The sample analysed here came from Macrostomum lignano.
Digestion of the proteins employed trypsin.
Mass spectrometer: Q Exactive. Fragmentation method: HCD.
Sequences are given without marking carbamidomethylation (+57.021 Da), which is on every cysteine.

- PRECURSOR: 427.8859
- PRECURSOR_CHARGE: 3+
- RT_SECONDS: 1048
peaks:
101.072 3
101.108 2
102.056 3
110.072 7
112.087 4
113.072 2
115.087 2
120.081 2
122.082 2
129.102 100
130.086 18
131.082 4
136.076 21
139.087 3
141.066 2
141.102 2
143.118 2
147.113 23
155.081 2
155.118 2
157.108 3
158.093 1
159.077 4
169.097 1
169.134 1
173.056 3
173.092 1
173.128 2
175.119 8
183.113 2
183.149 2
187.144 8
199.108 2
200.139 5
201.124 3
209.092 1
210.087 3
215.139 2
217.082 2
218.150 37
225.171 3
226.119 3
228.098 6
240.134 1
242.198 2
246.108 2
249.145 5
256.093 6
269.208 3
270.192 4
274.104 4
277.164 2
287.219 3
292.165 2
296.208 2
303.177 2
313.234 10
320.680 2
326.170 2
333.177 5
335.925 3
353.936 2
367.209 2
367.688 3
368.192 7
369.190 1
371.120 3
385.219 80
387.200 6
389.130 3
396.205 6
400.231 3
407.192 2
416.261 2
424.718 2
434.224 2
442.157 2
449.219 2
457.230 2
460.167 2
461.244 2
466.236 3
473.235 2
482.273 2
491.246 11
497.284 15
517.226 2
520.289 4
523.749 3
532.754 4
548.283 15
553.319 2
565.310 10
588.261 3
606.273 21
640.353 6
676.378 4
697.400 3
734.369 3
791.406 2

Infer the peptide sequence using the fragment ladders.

The precursor at m/z 427.8859 with charge 3+ has a neutral mass of 1280.636 Da.

For the y series, read from the C-terminus and start from water plus a proton (19.018):
y1 147.113: +128.095 = K
y2 218.150: +71.037 = A
y3 333.177: +115.027 = D
y4 434.224: +101.047 = T
y5 491.246: +57.022 = G
y6 606.273: +115.027 = D
y7 734.369: +128.096 = K
How far from the last y ion to MH+? 547.27 = a stretch that the mass alone does not identify

Stepping through the b ions from the N-terminus, beginning from a proton (1.007):
b2 270.192: +269.185 = a mass that would fit L/I + R
b3 385.219: +115.027 = D
b4 548.283: +163.064 = Y
b5 676.378: +128.095 = K
b6 791.406: +115.028 = D

These steps get as far as <gap 269.185>DYKDGTDAK, leaving the gaps open.

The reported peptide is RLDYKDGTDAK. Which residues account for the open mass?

269.185 Da is RL, whose residues add up to 269.185.
The whole peptide comes to 1280.636 Da, against 1280.636 measured.

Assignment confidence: 0.99
Labelled peaks: 101.11 -> imm(K), 112.09 -> imm(R-NH3), 129.10 -> y1-H2O, 130.09 -> y1-NH3, 131.08 -> internal-GT-CO, 136.08 -> imm(Y), 141.07 -> internal-GT-H2O, 147.11 -> y1, 159.08 -> internal-GT, 173.06 -> internal-DG, 200.14 -> y2-H2O, 201.12 -> y2-NH3, 217.08 -> internal-TD, 218.15 -> y2, 242.20 -> a2, 256.09 -> internal-DGT-H2O, 270.19 -> b2, 274.10 -> internal-DGT, 292.17 -> internal-YK, 333.18 -> y3, 367.21 -> b3-H2O, 367.69 -> y7++, 368.19 -> b3-NH3, 385.22 -> b3, 387.20 -> b6-H2O++, 389.13 -> internal-DGTD, 396.21 -> b6++, 407.19 -> internal-DYK, 424.72 -> b7++, 434.22 -> y4, 449.22 -> y8++, 466.24 -> b8-H2O++, 473.24 -> y5-H2O, 491.25 -> y5, 520.29 -> a4, 523.75 -> b9-H2O++, 532.75 -> b9++, 548.28 -> b4, 588.26 -> y6-H2O, 606.27 -> y6, 676.38 -> b5, 734.37 -> y7, 791.41 -> b6